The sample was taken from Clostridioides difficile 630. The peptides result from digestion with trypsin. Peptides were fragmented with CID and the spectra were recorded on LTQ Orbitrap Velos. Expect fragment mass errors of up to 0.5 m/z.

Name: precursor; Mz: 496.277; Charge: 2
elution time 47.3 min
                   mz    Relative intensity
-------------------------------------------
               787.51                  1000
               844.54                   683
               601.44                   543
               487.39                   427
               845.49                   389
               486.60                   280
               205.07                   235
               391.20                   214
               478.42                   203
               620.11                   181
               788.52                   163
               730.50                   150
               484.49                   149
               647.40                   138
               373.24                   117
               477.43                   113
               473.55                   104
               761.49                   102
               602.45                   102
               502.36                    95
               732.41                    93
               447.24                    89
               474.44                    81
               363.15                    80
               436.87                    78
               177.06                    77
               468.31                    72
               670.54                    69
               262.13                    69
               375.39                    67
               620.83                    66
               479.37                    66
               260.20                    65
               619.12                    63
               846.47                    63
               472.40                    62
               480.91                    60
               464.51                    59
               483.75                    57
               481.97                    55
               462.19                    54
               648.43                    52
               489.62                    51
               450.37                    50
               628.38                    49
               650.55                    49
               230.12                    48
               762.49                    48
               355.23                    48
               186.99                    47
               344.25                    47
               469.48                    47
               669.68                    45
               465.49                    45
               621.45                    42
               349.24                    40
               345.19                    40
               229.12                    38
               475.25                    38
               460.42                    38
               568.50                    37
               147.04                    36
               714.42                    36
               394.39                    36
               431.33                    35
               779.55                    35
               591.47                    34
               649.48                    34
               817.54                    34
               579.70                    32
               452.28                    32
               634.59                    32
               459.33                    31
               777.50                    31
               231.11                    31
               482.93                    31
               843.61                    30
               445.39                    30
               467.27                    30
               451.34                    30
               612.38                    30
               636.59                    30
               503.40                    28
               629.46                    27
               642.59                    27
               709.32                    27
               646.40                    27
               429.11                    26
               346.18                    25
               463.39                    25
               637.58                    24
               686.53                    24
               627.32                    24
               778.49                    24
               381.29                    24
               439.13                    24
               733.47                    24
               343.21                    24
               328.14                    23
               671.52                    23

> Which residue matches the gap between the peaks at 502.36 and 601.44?
The spacing of 99.08 matches valine (V), whose residue mass is 99.07.

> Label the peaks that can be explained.
  260.20 y2 +IK
  502.36 y4 +EL
  601.44 y5 +V
  730.50 y6 +E
  787.51 y7 +G
  844.54 y8 +G
  205.07 b2 +FG
  262.13 b3 +G
  391.20 b4 +E
  732.41 b7 +VEL
  714.42 b7-H2O
  373.24 y3 or b4-H2O
  487.39 precursor-H2O^2+
  503.40 y4 13C
  602.45 y5 13C
  733.47 b7 13C
  788.52 y7 13C

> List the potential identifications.
1. FGGEVELIK (secure)

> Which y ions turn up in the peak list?
y2, y4, y5, y6, y7 and y8.